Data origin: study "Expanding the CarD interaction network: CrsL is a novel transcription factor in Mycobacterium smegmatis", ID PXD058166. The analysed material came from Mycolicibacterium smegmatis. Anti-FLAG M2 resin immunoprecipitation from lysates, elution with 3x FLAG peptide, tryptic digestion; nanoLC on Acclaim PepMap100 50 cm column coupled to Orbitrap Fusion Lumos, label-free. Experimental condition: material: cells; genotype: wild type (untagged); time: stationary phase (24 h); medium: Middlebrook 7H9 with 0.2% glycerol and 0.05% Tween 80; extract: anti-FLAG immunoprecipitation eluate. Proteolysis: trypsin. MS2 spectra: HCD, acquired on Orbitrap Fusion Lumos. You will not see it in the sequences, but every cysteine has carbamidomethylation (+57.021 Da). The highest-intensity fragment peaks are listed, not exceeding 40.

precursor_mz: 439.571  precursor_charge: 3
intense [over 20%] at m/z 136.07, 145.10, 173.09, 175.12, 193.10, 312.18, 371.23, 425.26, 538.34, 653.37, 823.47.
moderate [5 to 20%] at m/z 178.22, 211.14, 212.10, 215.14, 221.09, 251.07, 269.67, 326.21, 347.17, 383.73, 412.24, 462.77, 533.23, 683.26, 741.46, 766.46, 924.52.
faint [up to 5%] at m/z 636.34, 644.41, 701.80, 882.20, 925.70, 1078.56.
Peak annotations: 175.12 y1; 312.18 y2; 425.26 y3; 538.34 y4; 269.67 y4++; 653.37 y5; 766.46 y6; 383.73 y6++; 823.47 y7; 412.24 y7++; 924.52 y8; 462.77 y8++; 221.09 b2; 636.34 y5-NH3; 533.23 b6-H2O; 193.10 a2; 145.10 internal-TA-CO; 173.09 internal-TA; 136.07 immonium Y
Interpretation: GYTATGLDLLHR, probability 99%
Modifications: none
Monoisotopic mass: 1315.6884 Da
Bonds covered: 9 of 11
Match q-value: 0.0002
Measured neutral mass: 1315.691 Da